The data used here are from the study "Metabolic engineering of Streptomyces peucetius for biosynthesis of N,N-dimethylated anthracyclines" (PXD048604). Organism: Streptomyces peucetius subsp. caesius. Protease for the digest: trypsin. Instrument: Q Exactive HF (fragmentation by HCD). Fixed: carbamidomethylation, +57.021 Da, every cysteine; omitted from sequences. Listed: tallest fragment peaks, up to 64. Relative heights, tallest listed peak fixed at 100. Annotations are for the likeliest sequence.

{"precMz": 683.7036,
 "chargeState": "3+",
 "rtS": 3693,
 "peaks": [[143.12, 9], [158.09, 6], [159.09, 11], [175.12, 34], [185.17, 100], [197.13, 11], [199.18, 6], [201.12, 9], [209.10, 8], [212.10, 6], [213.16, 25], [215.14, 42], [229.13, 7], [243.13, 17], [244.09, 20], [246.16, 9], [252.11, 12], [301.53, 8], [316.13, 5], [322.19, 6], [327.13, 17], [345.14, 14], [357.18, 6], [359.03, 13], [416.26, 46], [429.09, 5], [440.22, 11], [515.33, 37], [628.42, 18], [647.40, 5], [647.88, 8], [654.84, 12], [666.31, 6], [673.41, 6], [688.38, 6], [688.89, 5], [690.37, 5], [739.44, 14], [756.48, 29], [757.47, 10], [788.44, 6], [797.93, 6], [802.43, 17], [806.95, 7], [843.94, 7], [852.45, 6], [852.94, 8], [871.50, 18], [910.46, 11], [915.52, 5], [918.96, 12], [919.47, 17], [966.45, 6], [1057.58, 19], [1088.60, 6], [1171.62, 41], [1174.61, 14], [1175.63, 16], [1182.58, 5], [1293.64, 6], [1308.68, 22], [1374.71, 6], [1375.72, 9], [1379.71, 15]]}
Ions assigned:
- y1, 175.12
- y2, 246.16
- y4, 416.26
- y5, 515.33
- y6, 628.42
- y7, 756.48
- y8, 871.50
- y9, 1057.58
- y10, 1171.62
- y11, 1308.68
- y11²⁺, 654.84
- y12, 1379.71
- y12²⁺, 690.37
- y16²⁺, 918.96
- b2, 213.16
- b11, 1293.64
- y1-NH3, 158.09
- y2-NH3, 229.13
- y7-NH3, 739.44
- y14-H2O²⁺, 788.44
- y15-H2O²⁺, 852.45
- y15-NH3²⁺, 852.94
- y16-NH3²⁺, 910.46
- a2, 185.17
- internal TL-H2O, 197.13
- internal AH, 209.10
- internal TL, 215.14
- internal DQ, 244.09
- internal HN, 252.11
- internal LAH, 322.19
- internal DQT-H2O, 327.13
- internal DQT, 345.14
- internal IDQ, 357.18
- Imm-W, 159.09
- y16²⁺ iso1, 919.47
ID: VIDQTLAHNWDQLVGLAR (99%)
PTMs: none; Monoisotopic mass: 2048.0803 Da; Neutral mass: 2048.089 Da; Order not fixed by the main ion series: V1-I2, D3-L6, G15-L16